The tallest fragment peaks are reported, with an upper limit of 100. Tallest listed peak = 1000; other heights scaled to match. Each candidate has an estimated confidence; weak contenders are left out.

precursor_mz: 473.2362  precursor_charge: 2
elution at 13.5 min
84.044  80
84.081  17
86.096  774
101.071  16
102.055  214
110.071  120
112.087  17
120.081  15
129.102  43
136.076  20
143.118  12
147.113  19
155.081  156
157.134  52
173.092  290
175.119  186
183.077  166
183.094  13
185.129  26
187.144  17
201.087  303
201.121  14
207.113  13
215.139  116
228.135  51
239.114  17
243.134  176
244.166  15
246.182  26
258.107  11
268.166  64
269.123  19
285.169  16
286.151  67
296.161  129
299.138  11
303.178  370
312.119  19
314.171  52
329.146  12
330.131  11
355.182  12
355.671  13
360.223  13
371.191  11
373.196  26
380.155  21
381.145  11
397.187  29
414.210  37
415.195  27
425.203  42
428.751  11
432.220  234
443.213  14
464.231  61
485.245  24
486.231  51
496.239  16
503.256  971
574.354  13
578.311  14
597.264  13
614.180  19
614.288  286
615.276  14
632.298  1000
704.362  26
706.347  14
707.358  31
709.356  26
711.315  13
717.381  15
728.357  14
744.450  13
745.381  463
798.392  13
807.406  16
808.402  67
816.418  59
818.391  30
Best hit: EALEAEQR, probability 0.99
Mods: none | Chemical formula: C38H64N12O16 | Share of listed intensity explained: 85% | From protein: aspartate--tRNA ligase (TGME49_202530, S8F9A0) | Precursor neutral mass: 944.458 Da | Residues the ladder does not order: none
Peaks accounted for:
y1 +R 175.119
y2 +Q 303.178
y3 +E 432.220
y4 +A 503.256
y5 +E 632.298
y6 +L 745.381
y6++ 373.196
y7 +A 816.418
b2 +EA 201.087
b3 +L 314.171
b4 +E 443.213
y2-H2O 285.169
y2-NH3 286.151
y3-H2O 414.210
y3-NH3 415.195
y4-H2O 485.245
y4-NH3 486.231
y5-H2O 614.288
y5-NH3 615.276
y6-NH3 728.357
b2-H2O 183.077
b3-H2O 296.161
b4-H2O 425.203
b5-H2O 496.239
a1 102.055
a2 173.092
p-H2O++ 464.231
int. AL-CO 157.134
int. AL 185.129
int. LE-CO 215.139
int. LE 243.134
int. EQ 258.107
int. EAE-H2O 312.119
int. AEQ 329.146
int. EAE 330.131
imm(E-H2O) 84.044
imm(L/I) 86.096
imm(Q) 101.071
imm(R-NH3) 112.087

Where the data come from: Organism: Toxoplasma gondii ME49. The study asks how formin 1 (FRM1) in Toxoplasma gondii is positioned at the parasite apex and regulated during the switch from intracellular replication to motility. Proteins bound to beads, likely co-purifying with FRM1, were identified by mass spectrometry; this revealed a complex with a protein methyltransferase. Protease: trypsin. Instrument = Orbitrap Eclipse.